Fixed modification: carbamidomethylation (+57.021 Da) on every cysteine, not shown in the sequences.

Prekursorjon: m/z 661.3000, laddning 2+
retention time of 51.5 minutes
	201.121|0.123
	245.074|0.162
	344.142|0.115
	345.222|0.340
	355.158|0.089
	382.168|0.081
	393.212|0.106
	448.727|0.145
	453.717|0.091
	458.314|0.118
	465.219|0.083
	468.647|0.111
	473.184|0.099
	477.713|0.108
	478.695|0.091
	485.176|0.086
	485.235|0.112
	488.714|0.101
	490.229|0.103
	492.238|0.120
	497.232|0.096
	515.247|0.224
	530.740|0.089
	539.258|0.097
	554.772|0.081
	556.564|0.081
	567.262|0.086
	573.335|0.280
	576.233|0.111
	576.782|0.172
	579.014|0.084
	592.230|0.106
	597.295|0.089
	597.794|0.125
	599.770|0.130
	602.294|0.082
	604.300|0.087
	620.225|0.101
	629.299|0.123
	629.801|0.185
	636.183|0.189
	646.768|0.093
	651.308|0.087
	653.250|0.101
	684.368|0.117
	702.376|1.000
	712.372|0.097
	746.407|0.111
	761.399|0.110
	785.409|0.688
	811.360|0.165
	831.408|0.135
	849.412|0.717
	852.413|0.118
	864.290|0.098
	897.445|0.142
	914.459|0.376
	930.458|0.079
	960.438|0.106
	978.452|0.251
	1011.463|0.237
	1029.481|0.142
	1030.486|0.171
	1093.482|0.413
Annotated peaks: 201.121 a2+; 344.142 b3+; 345.222 y3+; 458.314 y4+; 473.184 b4+; 573.335 y5+; 592.230 a5+; 620.225 b5+; 629.299 precursor-CH4SO++; 629.801 precursor-CH4SO++ iso1; 684.368 y6-H2O+; 702.376 y6+; 785.409 y7-CH4SO+; 831.408 y7-H2O+; 849.412 y7+; 864.290 b7+; 914.459 y8-CH4SO+; 960.438 y8-H2O+; 978.452 y8+; 1029.481 y9-CH4SO+; 1030.486 y9-CH4SO+ iso1; 1093.482 y9+
Suggested sequence: DLDEM(ox)EDILGR
Probability correct: 99%
Alternative assignments: none close
Chemical formula: C53H88N14O23S | Calculated monoisotopic mass: 1320.5867 Da | Order not shown by the fragments: D1-L2, L9-R11

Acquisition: Peptides were produced with trypsin as the protease. Mass spectrometer: timsTOF Pro.